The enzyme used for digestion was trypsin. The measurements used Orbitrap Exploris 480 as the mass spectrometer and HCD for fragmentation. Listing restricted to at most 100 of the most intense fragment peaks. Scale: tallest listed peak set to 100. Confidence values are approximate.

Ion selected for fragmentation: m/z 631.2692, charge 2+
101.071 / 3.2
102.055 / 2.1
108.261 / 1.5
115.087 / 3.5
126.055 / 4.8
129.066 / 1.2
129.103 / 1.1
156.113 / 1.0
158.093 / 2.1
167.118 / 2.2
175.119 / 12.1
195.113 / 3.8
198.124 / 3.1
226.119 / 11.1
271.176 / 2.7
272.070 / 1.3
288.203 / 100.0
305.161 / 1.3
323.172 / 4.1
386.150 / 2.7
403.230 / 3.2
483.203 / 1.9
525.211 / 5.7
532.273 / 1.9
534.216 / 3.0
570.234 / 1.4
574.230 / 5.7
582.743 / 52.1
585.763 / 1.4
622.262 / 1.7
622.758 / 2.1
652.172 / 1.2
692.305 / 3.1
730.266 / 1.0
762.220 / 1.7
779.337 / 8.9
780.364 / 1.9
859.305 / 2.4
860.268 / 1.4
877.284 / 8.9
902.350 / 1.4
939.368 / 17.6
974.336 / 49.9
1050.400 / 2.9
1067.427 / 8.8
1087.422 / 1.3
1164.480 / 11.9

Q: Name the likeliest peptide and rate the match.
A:
#1 PPQC[Carbamidomethyl]SC[Carbamidomethyl]EDIR (99%)

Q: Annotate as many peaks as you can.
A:
m/z 101.071: imm. Q
m/z 102.055: imm. E
m/z 158.093: y1-NH3
m/z 167.118: a2
m/z 175.119: y1
m/z 195.113: b2
m/z 198.124: internal-PQ-CO
m/z 226.119: internal-PQ
m/z 271.176: y2-NH3
m/z 288.203: y2
m/z 305.161: b3-H2O
m/z 323.172: b3
m/z 386.150: internal-PQC[Carbamidomethyl]
m/z 403.230: y3
m/z 483.203: b4
m/z 525.211: y8-H2O²⁺
m/z 532.273: y4
m/z 534.216: y8²⁺
m/z 570.234: b5
m/z 574.230: y9-NH3²⁺
m/z 582.743: y9²⁺
m/z 622.262: p-H2O²⁺
m/z 622.758: p-NH3²⁺
m/z 692.305: y5
m/z 730.266: b6
m/z 779.337: y6
m/z 859.305: b7
m/z 939.368: y7
m/z 974.336: b8
m/z 1050.400: y8-NH3
m/z 1067.427: y8
m/z 1087.422: b9
m/z 1164.480: y9

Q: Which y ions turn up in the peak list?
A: y1, y2, y3, y4, y5, y6, y7, y8 and y9.

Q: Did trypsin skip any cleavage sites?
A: It has none.